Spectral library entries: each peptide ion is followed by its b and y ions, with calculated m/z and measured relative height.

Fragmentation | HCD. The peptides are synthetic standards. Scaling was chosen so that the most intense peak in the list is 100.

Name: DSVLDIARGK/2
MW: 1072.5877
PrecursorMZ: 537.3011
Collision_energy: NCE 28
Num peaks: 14
147.113 8 y1
203.066 8 b2
302.135 23 b3
386.737 18 y7^2+
415.219 2 b4
431.272 9 y4
436.272 10 y8^2+
479.788 31 y9^2+
530.246 2 b5
544.357 21 y5
659.383 56 y6
772.468 100 y7
870.468 1 b8
871.536 4 y8

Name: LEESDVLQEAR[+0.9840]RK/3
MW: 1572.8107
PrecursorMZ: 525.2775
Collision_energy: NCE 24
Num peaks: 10
147.113 3 y1
243.134 27 b2
372.177 2 b3
451.264 2 y7^2+
500.799 3 y8^2+
558.312 4 y9^2+
601.828 16 y10^2+
666.349 100 y11^2+
730.871 37 y12^2+
788.437 1 y6

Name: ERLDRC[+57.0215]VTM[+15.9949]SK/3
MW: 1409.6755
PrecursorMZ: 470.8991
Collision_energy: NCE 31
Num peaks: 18
147.113 43 y1
234.145 36 y2
286.151 8 b2
335.685 28 b5^2+
381.180 8 y3
399.235 2 b3
415.701 14 b6^2+
449.218 29 y7^2+
465.235 100 b7^2+
482.228 26 y4
514.262 46 b4
515.759 63 b8^2+
563.273 26 y9^2+
581.296 11 y5
589.276 38 b9^2+
632.792 33 b10^2+
670.363 2 b5
741.327 3 y6